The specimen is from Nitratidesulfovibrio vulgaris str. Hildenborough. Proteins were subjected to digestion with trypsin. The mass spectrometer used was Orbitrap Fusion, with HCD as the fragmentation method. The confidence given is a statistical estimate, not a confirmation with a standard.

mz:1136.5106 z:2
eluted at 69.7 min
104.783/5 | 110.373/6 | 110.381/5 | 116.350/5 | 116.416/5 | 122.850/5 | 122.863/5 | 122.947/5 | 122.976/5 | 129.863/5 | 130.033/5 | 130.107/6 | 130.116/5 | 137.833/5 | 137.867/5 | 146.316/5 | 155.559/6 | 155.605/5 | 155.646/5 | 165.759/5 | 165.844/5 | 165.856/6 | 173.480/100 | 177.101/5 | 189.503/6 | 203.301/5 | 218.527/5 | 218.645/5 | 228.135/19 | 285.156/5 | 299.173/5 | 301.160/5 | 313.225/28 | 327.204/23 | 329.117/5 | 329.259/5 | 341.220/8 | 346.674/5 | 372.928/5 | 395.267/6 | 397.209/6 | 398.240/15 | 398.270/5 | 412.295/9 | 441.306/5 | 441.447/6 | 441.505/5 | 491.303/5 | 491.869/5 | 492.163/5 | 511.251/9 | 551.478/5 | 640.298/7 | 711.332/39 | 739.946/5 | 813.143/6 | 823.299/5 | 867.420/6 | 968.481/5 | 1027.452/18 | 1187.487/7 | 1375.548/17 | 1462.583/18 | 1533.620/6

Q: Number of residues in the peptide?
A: 22 residues in total.

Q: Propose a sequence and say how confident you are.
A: IGGIVANNASGMC[Carbamidomethyl]C[Carbamidomethyl]GVAENSYK (prob. 99%)

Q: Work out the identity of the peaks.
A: 228.135 = b3, 285.156 = int(VAN), 313.225 = a4, 327.204 = int(GGIV), 341.220 = b4, 397.209 = y3, 398.240 = int(IVAN), 511.251 = y4, 640.298 = y5, 711.332 = y6, 867.420 = y8, 1027.452 = y9, 1187.487 = y10, 1375.548 = y12, 1462.583 = y13, 1533.620 = y14